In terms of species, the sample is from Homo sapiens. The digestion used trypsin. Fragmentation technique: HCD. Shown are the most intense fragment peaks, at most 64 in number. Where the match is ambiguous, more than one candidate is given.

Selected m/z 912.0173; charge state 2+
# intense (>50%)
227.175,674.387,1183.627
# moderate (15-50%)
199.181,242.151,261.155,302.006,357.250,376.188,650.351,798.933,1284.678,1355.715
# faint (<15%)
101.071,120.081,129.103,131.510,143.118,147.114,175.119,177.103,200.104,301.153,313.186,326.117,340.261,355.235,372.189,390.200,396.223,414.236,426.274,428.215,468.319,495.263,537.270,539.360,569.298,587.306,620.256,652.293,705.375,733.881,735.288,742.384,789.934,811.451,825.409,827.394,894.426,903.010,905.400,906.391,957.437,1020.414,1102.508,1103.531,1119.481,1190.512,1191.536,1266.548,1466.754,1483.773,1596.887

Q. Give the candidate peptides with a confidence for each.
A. LLLQATPQFHPGYPLK
Probability correct: 0.99
Next best: none found

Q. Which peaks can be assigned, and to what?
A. {"immonium Q": 101.071, "immonium F": 120.081, "y1-H2O": 129.103, "y1": 147.114, "a2": 199.181, "internal QA": 200.104, "b2": 227.175, "internal LQ": 242.151, "internal QAT": 301.153, "internal LQA": 313.186, "b3": 340.261, "internal LLQ": 355.235, "y3": 357.250, "internal LQAT": 414.236, "internal LLQA": 426.274, "b4": 468.319, "b5": 539.360, "y6": 674.387, "y13^2": 742.384, "y14-H2O^2": 789.934, "y14^2": 798.933, "y7": 811.451, "precursor-H2O^2": 903.010, "y10": 1183.627, "y11": 1284.678, "y12": 1355.715, "y13": 1483.773}

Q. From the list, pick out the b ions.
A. b2, b3, b4 and b5.

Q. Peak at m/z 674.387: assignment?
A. That peak, m/z 674.387, is y6: the last 6 residues (PGYPLK), charge 1+.

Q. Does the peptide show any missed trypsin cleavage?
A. There are none.